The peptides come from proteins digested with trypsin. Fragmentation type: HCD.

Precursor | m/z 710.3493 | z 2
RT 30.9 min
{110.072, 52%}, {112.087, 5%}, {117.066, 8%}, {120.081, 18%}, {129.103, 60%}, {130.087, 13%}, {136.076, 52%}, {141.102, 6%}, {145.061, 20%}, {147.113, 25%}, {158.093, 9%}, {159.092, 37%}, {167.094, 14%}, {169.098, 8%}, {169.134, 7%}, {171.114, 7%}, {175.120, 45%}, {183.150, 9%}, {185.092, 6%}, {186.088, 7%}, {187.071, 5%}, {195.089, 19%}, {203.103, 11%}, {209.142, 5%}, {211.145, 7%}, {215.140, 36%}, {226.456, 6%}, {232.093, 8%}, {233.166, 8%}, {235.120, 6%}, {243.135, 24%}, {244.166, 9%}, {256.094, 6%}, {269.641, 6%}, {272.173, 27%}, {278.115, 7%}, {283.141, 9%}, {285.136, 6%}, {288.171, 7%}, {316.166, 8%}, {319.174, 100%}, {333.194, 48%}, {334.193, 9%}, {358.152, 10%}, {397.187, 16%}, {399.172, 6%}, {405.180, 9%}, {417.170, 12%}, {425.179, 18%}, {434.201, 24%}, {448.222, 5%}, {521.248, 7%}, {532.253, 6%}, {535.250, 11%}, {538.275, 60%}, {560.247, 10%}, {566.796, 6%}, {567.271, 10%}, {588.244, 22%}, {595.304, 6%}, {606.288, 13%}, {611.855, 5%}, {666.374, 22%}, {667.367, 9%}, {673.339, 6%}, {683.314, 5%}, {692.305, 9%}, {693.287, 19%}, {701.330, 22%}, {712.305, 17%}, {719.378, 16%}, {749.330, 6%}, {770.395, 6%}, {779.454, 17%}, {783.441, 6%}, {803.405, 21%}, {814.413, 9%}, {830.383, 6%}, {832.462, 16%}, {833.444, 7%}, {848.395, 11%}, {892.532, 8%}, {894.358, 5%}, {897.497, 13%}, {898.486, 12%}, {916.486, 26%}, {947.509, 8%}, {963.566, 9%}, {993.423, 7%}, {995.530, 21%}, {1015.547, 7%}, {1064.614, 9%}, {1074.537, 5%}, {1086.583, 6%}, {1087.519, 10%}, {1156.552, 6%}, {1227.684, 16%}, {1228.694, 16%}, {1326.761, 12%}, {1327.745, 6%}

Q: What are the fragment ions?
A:
147.113	y(1)+ +K
333.194	y(2)+ +W
448.222	y(3)+ +D
535.250	y(4)+ +S
606.288	y(5)+ +A
719.378	y(6)+ +I
832.462	y(7)+ +I
995.530	y(8)+ +Y
566.796	y(9)++ +H
595.304	y(10)++ +G
425.179	b(4)+
588.244	b(5)+ +Y
701.330	b(6)+ +I
814.413	b(7)+ +I
1087.519	b(10)+ +ASD
129.103	y(1)-H2O+
130.087	y(1)-NH3+
316.166	y(2)-NH3+
683.314	b(6)-H2O+
203.103	a(2)+
397.187	a(4)+
560.247	a(5)+
673.339	a(6)+
358.152	internal GHY
110.072	immonium H
136.076	immonium Y
159.092	immonium W

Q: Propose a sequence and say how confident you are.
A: {"TEGHYIIASDWK": "99%"}